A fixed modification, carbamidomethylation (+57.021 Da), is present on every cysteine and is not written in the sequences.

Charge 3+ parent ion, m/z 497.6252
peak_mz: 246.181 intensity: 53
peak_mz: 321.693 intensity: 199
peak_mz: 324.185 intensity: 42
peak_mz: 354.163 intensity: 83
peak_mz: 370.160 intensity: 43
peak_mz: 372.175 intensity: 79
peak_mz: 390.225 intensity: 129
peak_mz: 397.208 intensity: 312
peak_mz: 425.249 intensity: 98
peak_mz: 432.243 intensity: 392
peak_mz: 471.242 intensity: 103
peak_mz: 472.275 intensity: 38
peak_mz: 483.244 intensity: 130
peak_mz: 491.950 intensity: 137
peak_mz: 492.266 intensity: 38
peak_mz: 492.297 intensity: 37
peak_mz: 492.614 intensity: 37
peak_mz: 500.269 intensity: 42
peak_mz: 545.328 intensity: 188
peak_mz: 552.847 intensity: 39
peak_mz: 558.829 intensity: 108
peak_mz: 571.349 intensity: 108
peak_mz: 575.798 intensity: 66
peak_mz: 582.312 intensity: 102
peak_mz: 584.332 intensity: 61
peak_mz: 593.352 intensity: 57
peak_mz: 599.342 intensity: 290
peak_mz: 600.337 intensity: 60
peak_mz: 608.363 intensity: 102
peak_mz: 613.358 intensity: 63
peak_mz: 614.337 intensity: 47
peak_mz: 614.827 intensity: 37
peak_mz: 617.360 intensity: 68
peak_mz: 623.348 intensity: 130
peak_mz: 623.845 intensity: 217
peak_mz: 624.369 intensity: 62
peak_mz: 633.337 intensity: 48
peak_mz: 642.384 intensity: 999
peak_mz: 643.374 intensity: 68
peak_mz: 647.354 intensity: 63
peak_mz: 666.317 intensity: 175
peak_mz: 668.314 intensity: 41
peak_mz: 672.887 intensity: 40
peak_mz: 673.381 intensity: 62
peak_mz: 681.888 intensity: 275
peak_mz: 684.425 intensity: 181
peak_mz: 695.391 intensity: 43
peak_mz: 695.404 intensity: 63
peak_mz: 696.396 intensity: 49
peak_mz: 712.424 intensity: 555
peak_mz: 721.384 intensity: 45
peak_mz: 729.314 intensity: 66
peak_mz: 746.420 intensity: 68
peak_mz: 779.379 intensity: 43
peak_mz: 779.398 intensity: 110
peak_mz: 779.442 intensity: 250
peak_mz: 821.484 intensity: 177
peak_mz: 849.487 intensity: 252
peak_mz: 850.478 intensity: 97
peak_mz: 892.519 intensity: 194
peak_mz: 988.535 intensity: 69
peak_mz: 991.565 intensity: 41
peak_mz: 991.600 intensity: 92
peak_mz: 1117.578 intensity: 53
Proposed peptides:
#1 KEEIVLHPIGEVK, 99%
PTMs: none
Calculated mass: 1489.8504 Da
Bond coverage: 12 of 12
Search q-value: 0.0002
Protein match: TsaA-like domain-containing protein (NEF87_002522, A0ABY6HV55)
Species: Candidatus Lokiarchaeum
Order not fixed by the main ion series: none
Assigned peaks:
246.18,y2
321.69,y6++
370.16,b3-NH3
372.18,internal-EEI
390.23,y7++
397.21,internal-PIGE
425.25,b7++
432.24,y4
472.28,a4
483.24,b4-NH3
491.95,parent-NH3+++
500.27,b4
545.33,y5
552.85,y10++
558.83,b10++
571.35,a5
582.31,b5-NH3
599.34,b5
608.36,y11-H2O++
614.34,b11-H2O++
614.83,b11-NH3++
617.36,y11++
623.35,b11++
624.37,y6-H2O
642.38,y6
672.89,b12++
673.38,y12-NH3++
681.89,y12++
695.40,b6-NH3
712.42,b6
779.44,y7
849.49,b7
892.52,y8
991.60,y9

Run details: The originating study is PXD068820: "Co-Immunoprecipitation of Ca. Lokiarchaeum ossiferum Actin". The sample originates from Candidatus Lokiarchaeum ossiferum. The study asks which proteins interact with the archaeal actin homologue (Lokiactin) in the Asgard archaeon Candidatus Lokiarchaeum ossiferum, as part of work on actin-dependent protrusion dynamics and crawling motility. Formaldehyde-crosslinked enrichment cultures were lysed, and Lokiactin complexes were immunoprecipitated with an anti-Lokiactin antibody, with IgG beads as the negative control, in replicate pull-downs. The protein sample was treated with trypsin for digestion. Mass spectrometer used: timsTOF HT.